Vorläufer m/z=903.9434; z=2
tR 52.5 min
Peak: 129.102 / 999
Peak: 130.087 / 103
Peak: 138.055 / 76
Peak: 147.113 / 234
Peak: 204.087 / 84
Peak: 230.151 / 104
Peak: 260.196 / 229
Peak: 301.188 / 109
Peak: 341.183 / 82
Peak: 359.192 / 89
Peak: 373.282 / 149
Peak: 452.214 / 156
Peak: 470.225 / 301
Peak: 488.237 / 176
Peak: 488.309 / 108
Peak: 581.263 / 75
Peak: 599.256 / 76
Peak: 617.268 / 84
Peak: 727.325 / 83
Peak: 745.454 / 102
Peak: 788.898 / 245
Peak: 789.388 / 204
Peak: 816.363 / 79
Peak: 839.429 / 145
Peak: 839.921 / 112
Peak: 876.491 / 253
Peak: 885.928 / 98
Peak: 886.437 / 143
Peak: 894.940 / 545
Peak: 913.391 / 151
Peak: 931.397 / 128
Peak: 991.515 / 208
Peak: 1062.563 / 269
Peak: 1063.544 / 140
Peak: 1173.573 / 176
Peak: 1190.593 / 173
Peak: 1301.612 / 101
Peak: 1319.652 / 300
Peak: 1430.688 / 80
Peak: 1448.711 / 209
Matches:
  ETKEEQADMKEDLLK (prob. 99%)
Mods: none
Mass error: +0.3 ppm
Explained intensity: 82%
Bond coverage: 13 of 14
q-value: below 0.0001
Neutral mass: 1805.872 Da
Order taken from the database: K10-E11
Labelled peaks:
Peak: 129.102 / 999 y_1-H2O+
Peak: 130.087 / 103 y_1-NH3+
Peak: 138.055 / 76 none
Peak: 147.113 / 234 y_1+
Peak: 204.087 / 84 none
Peak: 230.151 / 104 int(TK)
Peak: 260.196 / 229 y_2+
Peak: 301.188 / 109 none
Peak: 341.183 / 82 b_3-H2O+
Peak: 359.192 / 89 b_3+
Peak: 373.282 / 149 y_3+
Peak: 452.214 / 156 none
Peak: 470.225 / 301 b_4-H2O+
Peak: 488.237 / 176 b_4+
Peak: 488.309 / 108 y_4+
Peak: 581.263 / 75 none
Peak: 599.256 / 76 b_5-H2O+
Peak: 617.268 / 84 b_5+
Peak: 727.325 / 83 b_6-H2O+
Peak: 745.454 / 102 y_6+
Peak: 788.898 / 245 y_13++
Peak: 789.388 / 204 none
Peak: 816.363 / 79 b_7+
Peak: 839.429 / 145 y_14++
Peak: 839.921 / 112 none
Peak: 876.491 / 253 y_7+
Peak: 885.928 / 98 none
Peak: 886.437 / 143 none
Peak: 894.940 / 545 p-H2O++
Peak: 913.391 / 151 b_8-H2O+
Peak: 931.397 / 128 b_8+
Peak: 991.515 / 208 y_8+
Peak: 1062.563 / 269 y_9+
Peak: 1063.544 / 140 none
Peak: 1173.573 / 176 y_10-NH3+
Peak: 1190.593 / 173 y_10+
Peak: 1301.612 / 101 none
Peak: 1319.652 / 300 y_11+
Peak: 1430.688 / 80 y_12-H2O+
Peak: 1448.711 / 209 y_12+

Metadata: In terms of species, the sample is from Dreissena rostriformis bugensis. The sample: material: digestive gland. The digestion used trypsin. The mass spectrometer used for acquisition was Q Exactive HF-X.